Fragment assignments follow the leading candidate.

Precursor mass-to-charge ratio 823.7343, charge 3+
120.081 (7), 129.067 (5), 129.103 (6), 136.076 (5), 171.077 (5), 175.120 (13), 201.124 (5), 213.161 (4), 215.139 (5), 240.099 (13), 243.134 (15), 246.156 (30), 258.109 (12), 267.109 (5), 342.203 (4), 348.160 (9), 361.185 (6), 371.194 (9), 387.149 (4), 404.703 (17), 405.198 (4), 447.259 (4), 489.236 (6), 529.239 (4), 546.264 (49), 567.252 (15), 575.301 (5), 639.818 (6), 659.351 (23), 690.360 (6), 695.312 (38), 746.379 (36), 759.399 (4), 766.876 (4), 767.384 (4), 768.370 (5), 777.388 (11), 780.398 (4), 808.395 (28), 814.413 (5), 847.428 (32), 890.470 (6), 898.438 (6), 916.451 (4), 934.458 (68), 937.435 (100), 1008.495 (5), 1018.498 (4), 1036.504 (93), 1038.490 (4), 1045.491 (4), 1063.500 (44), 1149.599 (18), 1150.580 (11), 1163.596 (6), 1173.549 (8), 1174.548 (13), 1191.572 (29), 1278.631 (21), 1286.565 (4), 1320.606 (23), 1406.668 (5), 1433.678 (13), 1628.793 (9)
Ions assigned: y1 +R (175.120), y2 +A (246.156), y3 +D (361.185), y4 +Q (489.236), y5 +G (546.264), y6 +L (659.351), y7 +S (746.379), y8 +T (847.428), y9 +S (934.458), y10 +Q[+0.9840] (1063.500), y11 +Q (1191.572), y12 +E (1320.606), y13 +L (1433.678), y14(2+) +V (766.876), b2 +HE (267.109), b5 +TAQ (567.252), b6 +Q (695.312), b6(2+) (348.160), b7 +L (808.395), b7(2+) (404.703), b8 +E (937.435), b9 +V (1036.504), b10 +L (1149.599), b10(2+) (575.301), b11 +E (1278.631), b11(2+) (639.818), b13(2+) +QQ[+0.9840] (768.370), y5-17 (529.239), y9-18 (916.451), y10-18 (1045.491), y11-18 (1173.549), y11-17 (1174.548), b9-18 (1018.498), a7 (780.398), SL internal (201.124), VL internal (213.161), LE-28 internal (215.139), EQ-18 internal (240.099), LE internal (243.134), EQ internal (258.109), LEV internal (342.203), QLE internal (371.194), EQQ[+0.9840] internal (387.149), y14(2+) 13C (767.384)
Sequence: HETAQQLEVLEQQ[+0.9840]STSLGQDAR (prob. 99%)
Mods: deamidation on Q13
Intensity explained: 88%
Bonds covered: 18 of 21
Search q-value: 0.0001
Source protein: Laminin subunit alpha-5 (LAMA5, O15230)
Protein's organism: Homo sapiens
Residues whose order the peaks leave open: H1-E2, T3-Q5

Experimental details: The origin of the sample is Homo sapiens. The protease used was trypsin.